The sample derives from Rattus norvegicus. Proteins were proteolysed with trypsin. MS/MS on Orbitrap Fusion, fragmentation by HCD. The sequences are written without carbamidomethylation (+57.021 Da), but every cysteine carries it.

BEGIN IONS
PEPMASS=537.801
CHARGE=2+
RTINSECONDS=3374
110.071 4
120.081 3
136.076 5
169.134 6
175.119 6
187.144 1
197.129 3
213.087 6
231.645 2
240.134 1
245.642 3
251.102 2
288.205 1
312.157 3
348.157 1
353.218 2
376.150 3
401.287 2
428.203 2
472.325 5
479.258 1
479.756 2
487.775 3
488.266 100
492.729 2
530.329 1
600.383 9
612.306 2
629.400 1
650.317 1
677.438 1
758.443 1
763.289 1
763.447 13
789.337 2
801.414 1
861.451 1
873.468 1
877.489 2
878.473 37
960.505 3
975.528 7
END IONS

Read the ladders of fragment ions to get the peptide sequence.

The neutral mass calculated from the precursor m/z 537.801 and charge 2+ is 1073.587 Da.

y series read C-terminus first; origin at water plus a proton (19.018):
y1 175.119: +156.101 = R
y2 288.205: +113.086 = L/I
y3 401.287: +113.082 = L/I
y4 472.325: +71.038 = A
y5 600.383: +128.058 = Q
y6 763.447: +163.064 = Y
y7 878.473: +115.026 = possibly D
y8 975.528: +97.055 = P
Mass difference, last y ion to MH+: 99.07 = V

Here is the b series, read from the N-terminus and starting from a proton (1.007):
b2 197.129: +196.122 = possibly P + V (order not shown)
b3 312.157: +115.028 = possibly D

Sequence with mass gaps: VP[115.028]YQALLR. Leu and Ile weigh the same, so both are written L.

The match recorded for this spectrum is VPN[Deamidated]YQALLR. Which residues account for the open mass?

Gap 115.028 -> N[Deamidated] (115.027)
The whole peptide comes to 1073.587 Da, against 1073.587 measured.

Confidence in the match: 0.99
Fragment assignments: {"imm. Y": 136.076, "a2+": 169.134, "y1+": 175.119, "b2+": 197.129, "int PN[Deamidated]": 213.087, "y2+": 288.205, "b3+": 312.157, "int PN[Deamidated]Y": 376.150, "y3+": 401.287, "y4+": 472.325, "y8-NH3++": 479.756, "y8++": 488.266, "y5+": 600.383, "y6+": 763.447, "y7-NH3+": 861.451, "y7+": 878.473, "y8+": 975.528}